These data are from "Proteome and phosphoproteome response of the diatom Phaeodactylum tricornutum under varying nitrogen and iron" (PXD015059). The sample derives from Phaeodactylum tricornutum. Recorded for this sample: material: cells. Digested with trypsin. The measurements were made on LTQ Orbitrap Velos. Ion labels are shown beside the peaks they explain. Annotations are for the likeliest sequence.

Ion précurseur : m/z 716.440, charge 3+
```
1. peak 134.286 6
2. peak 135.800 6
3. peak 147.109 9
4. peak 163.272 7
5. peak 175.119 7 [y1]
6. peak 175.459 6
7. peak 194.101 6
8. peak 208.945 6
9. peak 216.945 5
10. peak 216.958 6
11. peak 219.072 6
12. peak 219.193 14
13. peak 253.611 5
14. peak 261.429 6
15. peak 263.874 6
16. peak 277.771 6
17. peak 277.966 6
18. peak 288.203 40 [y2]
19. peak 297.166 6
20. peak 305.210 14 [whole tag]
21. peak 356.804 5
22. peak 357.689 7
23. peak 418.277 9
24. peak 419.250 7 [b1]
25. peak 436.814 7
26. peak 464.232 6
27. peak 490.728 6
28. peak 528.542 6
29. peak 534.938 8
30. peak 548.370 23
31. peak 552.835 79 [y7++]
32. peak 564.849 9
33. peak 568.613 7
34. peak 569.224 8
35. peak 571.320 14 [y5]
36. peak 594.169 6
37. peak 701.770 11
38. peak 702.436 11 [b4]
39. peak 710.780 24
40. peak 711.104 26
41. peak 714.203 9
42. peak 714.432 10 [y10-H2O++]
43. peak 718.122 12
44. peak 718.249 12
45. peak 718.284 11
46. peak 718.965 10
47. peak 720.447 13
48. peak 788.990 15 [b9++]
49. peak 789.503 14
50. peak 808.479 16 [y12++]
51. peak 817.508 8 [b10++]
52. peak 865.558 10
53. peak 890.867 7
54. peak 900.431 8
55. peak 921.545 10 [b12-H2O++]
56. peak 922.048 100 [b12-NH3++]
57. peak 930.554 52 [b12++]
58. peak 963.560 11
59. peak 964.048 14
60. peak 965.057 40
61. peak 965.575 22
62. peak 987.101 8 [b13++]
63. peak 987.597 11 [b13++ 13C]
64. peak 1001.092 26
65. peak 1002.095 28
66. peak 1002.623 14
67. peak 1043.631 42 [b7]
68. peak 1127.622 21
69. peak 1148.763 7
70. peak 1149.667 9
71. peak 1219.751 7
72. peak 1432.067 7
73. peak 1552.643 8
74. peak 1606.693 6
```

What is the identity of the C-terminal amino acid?
R, that is, arginine.

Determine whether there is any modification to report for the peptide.
Yes. What should be reported: an iTRAQ 8-plex tag on the N-terminus and an iTRAQ 8-plex tag on K9.

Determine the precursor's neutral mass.
It comes to 2146.298 Da, via (m/z − 1.00728) × 3.

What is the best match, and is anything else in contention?
* (+304.21)-NIAVLLDTK(+304.21)GPEIR, 90%

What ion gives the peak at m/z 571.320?
The m/z 571.320 peak is y5, meaning the last 5 residues (GPEIR), charge 1+.

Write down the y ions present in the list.
y1, y2, y5, y7 and y12.